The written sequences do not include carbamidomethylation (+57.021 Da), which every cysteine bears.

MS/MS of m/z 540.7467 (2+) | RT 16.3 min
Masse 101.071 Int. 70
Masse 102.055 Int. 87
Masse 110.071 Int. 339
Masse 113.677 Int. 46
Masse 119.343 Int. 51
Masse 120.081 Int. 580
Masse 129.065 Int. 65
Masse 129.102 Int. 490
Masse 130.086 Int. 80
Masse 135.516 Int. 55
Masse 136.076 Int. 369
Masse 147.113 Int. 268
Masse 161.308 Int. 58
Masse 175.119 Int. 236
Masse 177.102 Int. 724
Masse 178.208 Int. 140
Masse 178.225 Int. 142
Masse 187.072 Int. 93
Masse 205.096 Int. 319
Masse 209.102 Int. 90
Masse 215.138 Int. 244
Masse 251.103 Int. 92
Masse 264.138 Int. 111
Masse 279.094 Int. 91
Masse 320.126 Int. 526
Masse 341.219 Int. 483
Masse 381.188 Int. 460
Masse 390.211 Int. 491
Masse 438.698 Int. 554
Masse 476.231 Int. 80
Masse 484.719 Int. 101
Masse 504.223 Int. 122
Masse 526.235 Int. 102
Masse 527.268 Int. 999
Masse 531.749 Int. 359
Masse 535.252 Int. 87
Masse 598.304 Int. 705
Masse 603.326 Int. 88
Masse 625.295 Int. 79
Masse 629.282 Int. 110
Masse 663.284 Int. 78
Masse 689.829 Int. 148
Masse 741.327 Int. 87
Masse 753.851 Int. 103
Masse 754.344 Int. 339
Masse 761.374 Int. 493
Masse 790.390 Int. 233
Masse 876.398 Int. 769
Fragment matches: 101.071 (Imm-Q); 110.071 (Imm-H); 120.081 (Imm-F); 136.076 (Imm-Y); 175.119 (y1); 177.102 (a2); 205.096 (b2); 209.102 (internal AH); 251.103 (internal DY-CO); 264.138 (y4^2); 279.094 (internal DY); 320.126 (b3); 381.188 (y6^2); 390.211 (y3); 438.698 (y7^2); 527.268 (y4); 531.749 (p-H2O^2); 598.304 (y5); 761.374 (y6); 876.398 (y7)
Best candidate: GFDYAHSQR
Match confidence: firm
Competing matches: none in contention
Modified residues: none
Formula: C47H65N15O15
Precursor mass error: +0.4 ppm
Cleavages seen: 6 of 8
Precursor neutral mass: 1079.479 Da
Cleavage: one end was not made by the enzyme

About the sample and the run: Recorded for this sample: run type: standard; material: synthetic tryptic peptide pool. Data were collected with HCD fragmentation on Orbitrap Fusion ETD. These are synthetic peptides, not a digest.